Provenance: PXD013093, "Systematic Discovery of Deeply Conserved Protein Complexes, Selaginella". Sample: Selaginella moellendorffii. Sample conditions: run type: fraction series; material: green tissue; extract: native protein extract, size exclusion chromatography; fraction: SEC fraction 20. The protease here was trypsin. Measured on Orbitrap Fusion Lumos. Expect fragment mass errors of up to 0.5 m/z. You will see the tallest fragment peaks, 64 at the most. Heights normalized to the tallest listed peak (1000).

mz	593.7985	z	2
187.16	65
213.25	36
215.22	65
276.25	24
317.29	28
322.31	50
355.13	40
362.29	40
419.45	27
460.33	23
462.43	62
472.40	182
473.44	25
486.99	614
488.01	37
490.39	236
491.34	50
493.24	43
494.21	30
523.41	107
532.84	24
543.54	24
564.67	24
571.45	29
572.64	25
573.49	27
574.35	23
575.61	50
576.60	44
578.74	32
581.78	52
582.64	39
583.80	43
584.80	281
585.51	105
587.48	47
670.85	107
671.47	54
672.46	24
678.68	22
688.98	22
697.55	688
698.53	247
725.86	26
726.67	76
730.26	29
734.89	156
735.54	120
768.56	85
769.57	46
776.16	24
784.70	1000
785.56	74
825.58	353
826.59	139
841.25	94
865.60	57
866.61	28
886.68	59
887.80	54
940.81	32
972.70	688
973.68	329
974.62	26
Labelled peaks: b2 (215.22); y2 (322.31); b3 (362.29); a5 (462.43); b5-H2O (472.40); b5-H2O iso1 (473.44); y8²⁺ (486.99); b5 (490.39); b5 iso1 (491.34); prec-H2O²⁺ (584.80); b6 (587.48); y5 (697.55); y5 iso1 (698.53); y6 (768.56); y6 iso1 (769.57); y7 (825.58); y7 iso1 (826.59); b8 (865.60); b8 iso1 (866.61); y8 (972.70); y8 iso1 (973.68)
Candidate peptides: {"TLFGAPYDFR": 0.99}
Modifications: none | Monoisotopic mass: 1185.5819 Da | Precursor mass error: +0.5 ppm | Matched intensity: 59% | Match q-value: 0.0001 | Precursor neutral mass: 1185.582 Da